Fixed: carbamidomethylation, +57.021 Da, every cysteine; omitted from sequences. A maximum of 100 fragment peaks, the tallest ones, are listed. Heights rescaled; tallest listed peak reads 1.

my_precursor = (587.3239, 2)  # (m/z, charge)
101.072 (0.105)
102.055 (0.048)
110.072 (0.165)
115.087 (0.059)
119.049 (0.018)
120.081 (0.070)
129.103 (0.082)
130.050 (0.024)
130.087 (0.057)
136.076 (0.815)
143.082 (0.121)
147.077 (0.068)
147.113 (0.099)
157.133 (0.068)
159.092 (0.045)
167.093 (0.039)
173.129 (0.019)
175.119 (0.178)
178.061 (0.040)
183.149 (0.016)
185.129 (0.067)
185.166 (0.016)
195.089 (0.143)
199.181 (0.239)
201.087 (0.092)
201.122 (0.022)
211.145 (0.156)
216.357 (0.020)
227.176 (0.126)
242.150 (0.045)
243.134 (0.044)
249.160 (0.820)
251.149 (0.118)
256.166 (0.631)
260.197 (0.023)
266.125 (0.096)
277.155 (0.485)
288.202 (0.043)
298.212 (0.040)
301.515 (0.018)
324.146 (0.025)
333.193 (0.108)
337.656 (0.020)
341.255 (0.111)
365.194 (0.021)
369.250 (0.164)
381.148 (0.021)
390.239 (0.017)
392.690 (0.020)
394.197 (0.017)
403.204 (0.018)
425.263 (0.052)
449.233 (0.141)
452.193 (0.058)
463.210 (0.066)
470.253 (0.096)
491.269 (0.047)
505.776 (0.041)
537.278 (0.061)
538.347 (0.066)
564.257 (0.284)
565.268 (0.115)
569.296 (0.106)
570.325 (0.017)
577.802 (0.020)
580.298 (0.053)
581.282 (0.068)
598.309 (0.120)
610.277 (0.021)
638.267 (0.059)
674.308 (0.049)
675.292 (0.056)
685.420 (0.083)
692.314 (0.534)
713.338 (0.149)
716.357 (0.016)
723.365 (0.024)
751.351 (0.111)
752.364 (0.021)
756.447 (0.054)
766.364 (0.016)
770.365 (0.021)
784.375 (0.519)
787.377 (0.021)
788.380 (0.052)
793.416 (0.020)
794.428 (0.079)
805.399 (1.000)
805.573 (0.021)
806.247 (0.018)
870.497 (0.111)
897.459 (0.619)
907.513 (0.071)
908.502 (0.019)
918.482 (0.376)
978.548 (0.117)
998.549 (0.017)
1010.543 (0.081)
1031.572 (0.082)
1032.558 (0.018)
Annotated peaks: 805.399 = y6 | 256.166 = b3 | 692.314 = y5 | 918.482 = y7 | 564.257 = y4 | 175.119 = y1 | 369.250 = b4 | 143.082 = b2 | 341.255 = a4 | 101.072 = immonium Q | 1031.572 = y8 | 463.210 = y3 | 115.087 = a2 | 675.292 = y5-NH3 | 788.380 = y6-NH3 | 674.308 = y5-H2O | 298.212 = internal-ALI | 337.656 = y5-H2O^2+ | 403.204 = y6^2+ | 394.197 = y6-H2O^2+
Plausible peptides: {"AALILQTCQR": "high"}
Modified residues: only the fixed ones
Elemental formula: C49H88N16O15S
Calculated mass: 1172.6336 Da
Precursor mass error: -0.3 ppm
Intensity explained: 34%
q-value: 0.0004
Neutral mass: 1172.633 Da
Stretches of unproven order: C8-Q9
Looks chimeric with: YLIADQHWK, charge 2, m/z 587.31; its peaks: 147.113 = y1 | 277.155 = b2 | 333.193 = y2 | 390.239 = b3 | 470.253 = y3 | 598.309 = y4 | 713.338 = y5 | 784.375 = y6 | 897.459 = y7 | 1010.543 = y8

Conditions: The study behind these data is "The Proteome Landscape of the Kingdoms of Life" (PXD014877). The sample: organism: Gallus gallus; fraction: high-pH fraction 7. The peptides result from digestion with trypsin. For these measurements the instrument was Q Exactive and fragmentation was done by HCD.